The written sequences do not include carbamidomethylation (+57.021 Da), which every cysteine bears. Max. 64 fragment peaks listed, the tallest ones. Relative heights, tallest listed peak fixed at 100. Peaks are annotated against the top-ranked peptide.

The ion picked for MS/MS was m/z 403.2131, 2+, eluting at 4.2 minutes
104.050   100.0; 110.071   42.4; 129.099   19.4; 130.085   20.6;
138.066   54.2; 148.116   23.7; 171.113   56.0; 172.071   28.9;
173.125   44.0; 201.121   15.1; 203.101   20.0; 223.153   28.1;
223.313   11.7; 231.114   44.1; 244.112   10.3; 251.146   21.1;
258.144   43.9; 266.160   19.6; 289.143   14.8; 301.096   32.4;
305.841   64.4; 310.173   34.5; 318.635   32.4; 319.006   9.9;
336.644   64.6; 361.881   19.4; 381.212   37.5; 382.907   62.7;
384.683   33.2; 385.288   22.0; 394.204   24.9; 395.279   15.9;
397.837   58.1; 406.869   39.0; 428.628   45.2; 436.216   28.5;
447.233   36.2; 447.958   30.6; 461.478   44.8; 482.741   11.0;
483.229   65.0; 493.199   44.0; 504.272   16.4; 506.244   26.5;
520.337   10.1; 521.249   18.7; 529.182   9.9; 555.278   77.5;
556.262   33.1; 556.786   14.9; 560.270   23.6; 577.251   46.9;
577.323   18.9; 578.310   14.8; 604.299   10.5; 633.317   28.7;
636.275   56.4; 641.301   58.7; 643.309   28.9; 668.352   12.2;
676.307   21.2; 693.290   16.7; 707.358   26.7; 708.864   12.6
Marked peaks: 310.173 y2, 555.278 y5, 668.352 y6, 251.146 b2, 130.085 y1-NH3, 436.216 y4-H2O, 641.301 b6-H2O, 223.153 a2, 394.204 p-H2O²⁺, 110.071 immonium H
Assignment: HITGSYK, 90%
PTMs: none; Chemical formula: C36H56N10O11; Calculated monoisotopic mass: 804.4130 Da; Precursor error: -1.7 ppm; Matched intensity: 17%; Backbone bonds with an ion: 3 of 6; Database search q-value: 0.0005; Measured neutral mass: 804.412 Da; Stretches of unproven order: T3-S5, Y6-K7

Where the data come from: Sample origin: Homo sapiens. Proteomic effects of CRISPR/Cas9-mediated POR knockdown in the human hepatic cell line HepaRG were studied. Two independent POR knockdown lines were compared with a vector control line using label-free LC-MS/MS, with three biological replicates each. The sample: strain: HepaRG; material: differentiated HepaRG cells. Protease for the digest: trypsin. Acquired on 6550 iFunnel Q-TOF LC/MS.